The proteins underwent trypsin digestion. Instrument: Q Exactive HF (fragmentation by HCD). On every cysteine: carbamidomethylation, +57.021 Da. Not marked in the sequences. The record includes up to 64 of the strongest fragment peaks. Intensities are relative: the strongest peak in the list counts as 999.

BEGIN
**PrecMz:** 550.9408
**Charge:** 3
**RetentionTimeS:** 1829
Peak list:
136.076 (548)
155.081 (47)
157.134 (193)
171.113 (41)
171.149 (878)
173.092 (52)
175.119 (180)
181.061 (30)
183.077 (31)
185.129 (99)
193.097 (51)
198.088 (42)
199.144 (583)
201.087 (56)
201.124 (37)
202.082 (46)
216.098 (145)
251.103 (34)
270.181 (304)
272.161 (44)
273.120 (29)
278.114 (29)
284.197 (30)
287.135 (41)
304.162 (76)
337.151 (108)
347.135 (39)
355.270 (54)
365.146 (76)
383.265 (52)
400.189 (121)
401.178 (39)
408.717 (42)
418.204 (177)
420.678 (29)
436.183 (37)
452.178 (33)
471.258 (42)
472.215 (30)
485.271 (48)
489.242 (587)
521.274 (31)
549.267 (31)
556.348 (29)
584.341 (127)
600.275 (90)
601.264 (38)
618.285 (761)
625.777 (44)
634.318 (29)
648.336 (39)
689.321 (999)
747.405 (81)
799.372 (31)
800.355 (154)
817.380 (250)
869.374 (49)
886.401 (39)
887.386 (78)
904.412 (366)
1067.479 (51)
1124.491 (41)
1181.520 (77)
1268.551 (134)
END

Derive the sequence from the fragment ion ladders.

Precursor at m/z 550.9408 and 3+, hence neutral mass 1649.801 Da.

y series (read from the C-terminus; start 19.018, water plus a proton):
y1 175.119: +156.101 = R
y2 304.162: +129.043 = E
y3 418.204: +114.042 = N
y4 489.242: +71.038 = A
y5 618.285: +129.043 = E
y6 689.321: +71.036 = A
y7 817.380: +128.059 = Q
y8 904.412: +87.032 = S
y9 1067.479: +163.067 = Y
y10 1124.491: +57.012 = G
y11 1181.520: +57.029 = G
y12 1268.551: +87.031 = S
Interval from the last y ion to the full peptide (MH+): 382.26 = a gap of unknown composition

b ladder from the N-terminus, baseline proton = 1.007:
b2 199.144: +198.137 = a mass that would fit V + V
b3 270.181: +71.037 = A
b4 383.265: +113.084 = L/I
b? 584.341: +201.076 = perhaps N + S (order unknown)
b? 747.405: +163.064 = Y

Together the steps give {198.137}ALSGGYSQAEANER, with each open stretch written as its mass. L stands for leucine or isoleucine, which have the same mass.

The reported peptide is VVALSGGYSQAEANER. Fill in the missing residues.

VV accounts for the 198.137 gap (calc. 198.137).
Total: 1649.801 Da calculated, 1649.801 Da from the precursor.

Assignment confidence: 99%
Assigned peaks: 175.119: y1, 304.162: y2, 418.204: y3, 489.242: y4, 618.285: y5, 689.321: y6, 817.380: y7, 904.412: y8, 1067.479: y9, 1124.491: y10, 1181.520: y11, 1268.551: y12, 199.144: b2, 270.181: b3, 383.265: b4, 584.341: b7, 747.405: b8, 287.135: y2-NH3, 401.178: y3-NH3, 472.215: y4-NH3, 600.275: y5-H2O, 799.372: y7-H2O, 800.355: y7-NH3, 886.401: y8-H2O, 887.386: y8-NH3, 625.777: y12-H2O²⁺, 171.149: a2, 355.270: a4, 556.348: a7, 157.134: int(AL-CO), 171.113: int(VA), 173.092: int(AE-CO), 183.077: int(AE-H2O), 185.129: int(AL), 198.088: int(SQ-H2O), 201.087: int(AE), 201.124: int(LS), 202.082: int(SGG), 216.098: int(SQ), 251.103: int(YS), 272.161: int(ALS), 278.114: int(GGY), 284.197: int(VAL), 365.146: int(SGGY), 436.183: int(GYSQ), 136.076: Y immonium